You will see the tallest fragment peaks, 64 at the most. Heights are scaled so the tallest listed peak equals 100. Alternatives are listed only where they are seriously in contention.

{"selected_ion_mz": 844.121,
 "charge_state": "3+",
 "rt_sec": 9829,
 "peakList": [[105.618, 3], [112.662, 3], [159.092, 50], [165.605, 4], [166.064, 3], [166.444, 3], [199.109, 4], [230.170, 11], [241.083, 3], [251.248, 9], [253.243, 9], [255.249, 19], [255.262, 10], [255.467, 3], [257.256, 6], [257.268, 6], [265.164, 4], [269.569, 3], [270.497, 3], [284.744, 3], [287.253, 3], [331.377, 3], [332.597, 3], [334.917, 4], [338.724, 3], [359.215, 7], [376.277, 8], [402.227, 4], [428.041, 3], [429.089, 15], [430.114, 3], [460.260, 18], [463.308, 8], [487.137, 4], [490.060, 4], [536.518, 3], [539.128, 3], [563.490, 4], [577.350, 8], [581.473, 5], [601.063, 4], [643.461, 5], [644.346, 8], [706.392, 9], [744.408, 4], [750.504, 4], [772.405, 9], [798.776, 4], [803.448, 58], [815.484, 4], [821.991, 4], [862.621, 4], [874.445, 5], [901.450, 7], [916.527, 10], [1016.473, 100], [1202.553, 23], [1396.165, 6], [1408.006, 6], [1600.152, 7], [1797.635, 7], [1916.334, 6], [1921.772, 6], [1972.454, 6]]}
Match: (+229.16)-ETPSQEDWLISVLPENSK(+229.16)
P(correct): 99%
Order not fixed by the main ion series: P3-S4, L9-V12
Identified fragments:
imm W: 159.092
internal TP: 199.109
cleaved tag: 230.170
b1: 359.215
y1: 376.277
y5^2: 402.227
b2: 460.260
y2: 463.308
y3: 577.350
b4: 644.346
y4: 706.392
a5: 744.408
b5: 772.405
y5: 803.448
b6: 901.450
y6: 916.527
b7: 1016.473
b8: 1202.553

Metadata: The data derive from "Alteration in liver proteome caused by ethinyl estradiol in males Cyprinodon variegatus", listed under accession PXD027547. Sampled organism(s): Cyprinodon variegatus. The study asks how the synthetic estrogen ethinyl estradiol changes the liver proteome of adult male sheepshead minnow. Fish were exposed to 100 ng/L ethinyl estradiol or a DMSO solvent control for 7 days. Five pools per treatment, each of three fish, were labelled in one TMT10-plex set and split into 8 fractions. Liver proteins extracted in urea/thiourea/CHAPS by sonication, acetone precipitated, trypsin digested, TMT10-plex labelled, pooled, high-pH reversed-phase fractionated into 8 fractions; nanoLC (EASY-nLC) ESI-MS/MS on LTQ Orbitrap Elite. Experimental condition: run type: fraction series; material: liver; sex: male; TMT mix: 5 ethinyl estradiol 100 ng/L pools and 5 solvent control (DMSO) pools; time: 7 days exposure. Enzyme: trypsin. Data acquired on LTQ Orbitrap Elite.